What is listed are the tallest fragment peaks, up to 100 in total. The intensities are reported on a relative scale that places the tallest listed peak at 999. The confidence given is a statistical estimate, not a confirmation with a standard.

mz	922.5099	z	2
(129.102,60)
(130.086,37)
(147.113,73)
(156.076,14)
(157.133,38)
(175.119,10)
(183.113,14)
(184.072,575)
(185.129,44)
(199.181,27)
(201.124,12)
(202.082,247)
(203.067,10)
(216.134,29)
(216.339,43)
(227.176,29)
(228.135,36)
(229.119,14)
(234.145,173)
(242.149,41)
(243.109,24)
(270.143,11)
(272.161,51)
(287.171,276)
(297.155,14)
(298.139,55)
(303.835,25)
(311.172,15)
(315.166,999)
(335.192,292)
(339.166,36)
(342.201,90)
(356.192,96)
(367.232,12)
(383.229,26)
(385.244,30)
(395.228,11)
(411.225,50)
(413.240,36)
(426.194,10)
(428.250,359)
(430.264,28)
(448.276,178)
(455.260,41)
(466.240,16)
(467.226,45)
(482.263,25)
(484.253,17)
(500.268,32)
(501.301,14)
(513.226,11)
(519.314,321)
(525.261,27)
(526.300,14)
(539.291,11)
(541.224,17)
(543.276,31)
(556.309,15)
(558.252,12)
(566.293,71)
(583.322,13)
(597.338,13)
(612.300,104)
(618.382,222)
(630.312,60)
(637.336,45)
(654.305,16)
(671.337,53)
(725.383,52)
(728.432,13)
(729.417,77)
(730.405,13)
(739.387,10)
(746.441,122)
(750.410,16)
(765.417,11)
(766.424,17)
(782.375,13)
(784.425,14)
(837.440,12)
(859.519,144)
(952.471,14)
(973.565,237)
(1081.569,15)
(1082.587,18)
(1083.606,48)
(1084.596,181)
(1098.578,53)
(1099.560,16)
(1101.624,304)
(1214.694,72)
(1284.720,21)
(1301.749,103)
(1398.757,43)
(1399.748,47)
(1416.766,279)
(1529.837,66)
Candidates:
  [+43.0058]-SALLDSIQNLQVALTSK	0.85
Calculated monoisotopic mass: 1843.0051 Da
Precursor error: +0.1 ppm
Bond coverage: 15 of 16
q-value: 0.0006
Source protein: Collagen alpha-3(VI) chain (Col6a3, E9PWQ3)
Organism: Mus musculus
Order not shown by the fragments: S1-A2
Fragment ions: 147.113 y1; 234.145 y2; 335.192 y3; 448.276 y4; 519.314 y5; 618.382 y6; 746.441 y7; 859.519 y8; 430.264 y8²⁺; 973.565 y9; 1101.624 y10; 1301.749 y12; 1416.766 y13; 202.082 b2; 315.166 b3; 428.250 b4; 543.276 b5; 630.312 b6; 1098.578 b10; 129.102 y1-H2O; 130.086 y1-NH3; 216.134 y2-H2O; 501.301 y5-H2O; 728.432 y7-H2O; 729.417 y7-NH3; 1083.606 y10-H2O; 1084.596 y10-NH3; 1284.720 y12-NH3; 1398.757 y13-H2O; 1399.748 y13-NH3; 184.072 b2-H2O; 297.155 b3-H2O; 525.261 b5-H2O; 612.300 b6-H2O; 725.383 b7-H2O; 287.171 a3; 157.133 internal-AL-CO; 183.113 internal-SI-H2O; 185.129 internal-AL; 199.181 internal-LL-CO; 201.124 internal-SI; 203.067 internal-DS; 227.176 internal-LL; 228.135 internal-NL; 229.119 internal-LD; 242.149 internal-IQ; 243.109 internal-QN; 342.201 internal-LLD; 356.192 internal-IQN; 385.244 internal-VALT; 413.240 internal-ALLD; 455.260 internal-NLQV; 484.253 internal-QNLQ

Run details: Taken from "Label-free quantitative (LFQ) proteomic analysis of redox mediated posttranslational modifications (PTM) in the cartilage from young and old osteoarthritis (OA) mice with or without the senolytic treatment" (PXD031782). Source species: Mus musculus. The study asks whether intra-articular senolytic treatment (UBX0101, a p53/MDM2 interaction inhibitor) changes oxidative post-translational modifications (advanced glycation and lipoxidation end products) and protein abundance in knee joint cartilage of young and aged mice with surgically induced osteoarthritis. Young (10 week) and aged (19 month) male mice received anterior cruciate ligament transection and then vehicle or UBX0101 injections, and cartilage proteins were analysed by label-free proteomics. The digest was prepared with trypsin. What were the spectra measured on? Q Exactive HF.